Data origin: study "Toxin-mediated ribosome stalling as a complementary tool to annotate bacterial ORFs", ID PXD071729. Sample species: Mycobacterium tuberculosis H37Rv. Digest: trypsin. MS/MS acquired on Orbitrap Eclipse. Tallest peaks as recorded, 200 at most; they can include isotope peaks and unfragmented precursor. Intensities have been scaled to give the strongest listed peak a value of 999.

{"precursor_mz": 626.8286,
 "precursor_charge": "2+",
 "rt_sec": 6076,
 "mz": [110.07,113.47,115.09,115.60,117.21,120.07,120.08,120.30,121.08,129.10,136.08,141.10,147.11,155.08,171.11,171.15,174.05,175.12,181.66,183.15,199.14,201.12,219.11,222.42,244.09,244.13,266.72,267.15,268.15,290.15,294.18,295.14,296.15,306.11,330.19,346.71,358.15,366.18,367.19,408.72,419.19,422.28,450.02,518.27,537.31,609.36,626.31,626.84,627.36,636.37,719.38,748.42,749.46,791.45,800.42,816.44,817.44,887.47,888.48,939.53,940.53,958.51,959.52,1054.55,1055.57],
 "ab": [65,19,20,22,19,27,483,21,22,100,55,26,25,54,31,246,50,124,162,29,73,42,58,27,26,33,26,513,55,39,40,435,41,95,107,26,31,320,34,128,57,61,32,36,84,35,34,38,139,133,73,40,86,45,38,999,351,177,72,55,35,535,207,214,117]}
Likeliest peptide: FFAAPGSWTLR
Estimated confidence: 99%
Modified residues: none | Bonds covered: 5 of 10 | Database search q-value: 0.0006 | Order not fixed by the main ion series: G6-L10
Ions assigned:
120.08  Imm-F
121.08  Imm-F isotope
155.08  int(PG)
175.12  y1
219.11  int(FA)
267.15  a2
268.15  a2 isotope
290.15  int(FAA)
295.14  b2
296.15  b2 isotope
366.18  b3
367.19  b3 isotope
408.72  y7 2+
719.38  y6
816.44  y7
817.44  y7 isotope
887.47  y8
888.48  y8 isotope
958.51  y9
959.52  y9 isotope